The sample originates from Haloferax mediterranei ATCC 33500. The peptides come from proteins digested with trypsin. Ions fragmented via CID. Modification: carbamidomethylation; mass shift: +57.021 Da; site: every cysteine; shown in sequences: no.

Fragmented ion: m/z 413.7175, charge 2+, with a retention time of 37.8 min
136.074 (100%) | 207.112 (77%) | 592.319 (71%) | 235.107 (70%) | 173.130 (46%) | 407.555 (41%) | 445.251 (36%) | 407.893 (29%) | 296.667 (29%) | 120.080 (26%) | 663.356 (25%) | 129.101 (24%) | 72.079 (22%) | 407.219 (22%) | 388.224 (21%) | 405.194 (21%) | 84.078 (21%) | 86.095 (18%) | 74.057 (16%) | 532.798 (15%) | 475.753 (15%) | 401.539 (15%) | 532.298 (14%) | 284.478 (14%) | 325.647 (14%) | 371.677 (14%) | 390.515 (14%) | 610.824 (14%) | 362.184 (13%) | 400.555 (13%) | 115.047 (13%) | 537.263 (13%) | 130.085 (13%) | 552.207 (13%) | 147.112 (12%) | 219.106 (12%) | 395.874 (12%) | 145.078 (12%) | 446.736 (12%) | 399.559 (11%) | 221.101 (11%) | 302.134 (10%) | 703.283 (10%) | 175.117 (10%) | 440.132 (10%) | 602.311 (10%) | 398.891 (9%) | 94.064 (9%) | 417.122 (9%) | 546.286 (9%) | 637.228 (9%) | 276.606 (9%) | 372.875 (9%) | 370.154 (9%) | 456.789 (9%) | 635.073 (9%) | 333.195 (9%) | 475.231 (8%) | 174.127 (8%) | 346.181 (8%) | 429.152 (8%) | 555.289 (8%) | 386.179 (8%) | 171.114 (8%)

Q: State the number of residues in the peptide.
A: Length: 8 residues.

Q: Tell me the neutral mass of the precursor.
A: Mass (neutral) 825.420 Da, computed as (m/z − 1.00728) × 2.

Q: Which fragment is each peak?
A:
175.117,y1
388.224,y4
445.251,y5
592.319,y6
296.667,y6++
663.356,y7
235.107,b2
207.112,a2
405.194,p-NH3++
72.079,imm V
120.080,imm F
136.074,imm Y

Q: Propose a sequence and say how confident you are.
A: YAFGGVGR (98%)

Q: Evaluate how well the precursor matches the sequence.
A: Referenced to the computed m/z of 413.7139, the error is +8.6 ppm.

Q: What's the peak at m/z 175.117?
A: At m/z 175.117: y1, corresponding to the last residue (R), charge 1+.

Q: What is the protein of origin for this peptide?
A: Sulfatase-like protein (aslA, I3R4Y0), residues 355 to 362.